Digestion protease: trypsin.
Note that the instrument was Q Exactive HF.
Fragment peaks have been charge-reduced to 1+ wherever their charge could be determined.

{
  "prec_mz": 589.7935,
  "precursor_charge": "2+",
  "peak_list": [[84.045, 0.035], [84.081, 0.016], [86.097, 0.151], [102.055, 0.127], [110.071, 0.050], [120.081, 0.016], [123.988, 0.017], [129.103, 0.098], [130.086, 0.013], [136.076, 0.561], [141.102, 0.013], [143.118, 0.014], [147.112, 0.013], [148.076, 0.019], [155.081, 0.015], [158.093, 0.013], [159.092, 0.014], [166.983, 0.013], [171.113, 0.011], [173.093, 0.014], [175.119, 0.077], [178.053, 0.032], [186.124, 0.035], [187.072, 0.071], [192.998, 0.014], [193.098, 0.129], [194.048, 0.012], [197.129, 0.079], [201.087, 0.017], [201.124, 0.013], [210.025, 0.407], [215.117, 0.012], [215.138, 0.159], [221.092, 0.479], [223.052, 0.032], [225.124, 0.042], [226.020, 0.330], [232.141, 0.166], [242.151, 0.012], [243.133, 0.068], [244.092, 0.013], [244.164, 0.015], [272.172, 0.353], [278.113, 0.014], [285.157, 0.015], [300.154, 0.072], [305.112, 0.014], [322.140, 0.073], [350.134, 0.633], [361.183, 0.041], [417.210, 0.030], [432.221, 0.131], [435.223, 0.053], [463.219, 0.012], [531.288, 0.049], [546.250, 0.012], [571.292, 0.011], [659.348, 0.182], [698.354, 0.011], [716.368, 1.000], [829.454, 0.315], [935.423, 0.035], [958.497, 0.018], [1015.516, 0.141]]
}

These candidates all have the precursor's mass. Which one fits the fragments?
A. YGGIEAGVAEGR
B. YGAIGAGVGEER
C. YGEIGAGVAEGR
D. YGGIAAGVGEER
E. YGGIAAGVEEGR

YGEIGAGVAEGR, option C. Count of matched b and y ions: 10 for A, 4 for B, 13 for C, 5 for D and 7 for E.

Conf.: confident
Annotated peaks: 716.368 -> y8 | 350.134 -> b3 | 136.076 -> Imm-Y | 221.092 -> b2 | 829.454 -> y9 | 659.348 -> y7 | 232.141 -> y2 | 215.138 -> internal-EI-28 | 86.097 -> Imm-L/I | 1015.516 -> y11 | 432.221 -> y4 | 193.098 -> a2 | 102.055 -> Imm-E | 175.119 -> y1 | 322.140 -> a3 | 300.154 -> internal-GEI | 187.072 -> internal-GE | 243.133 -> internal-EI | 435.223 -> a4 | 531.288 -> y5 | 225.124 -> internal-EI-18 | 361.183 -> y3 | 84.045 -> Imm-E-18 | 958.497 -> y10 | 201.087 -> internal-AE | 285.157 -> internal-GAGV | 143.118 -> internal-IG-28 | 173.093 -> internal-AE-28 | 158.093 -> y1-17 | 242.151 -> internal-IGA | 215.117 -> y2-17 | 463.219 -> b4 | 698.354 -> y8-18 | 171.113 -> internal-IG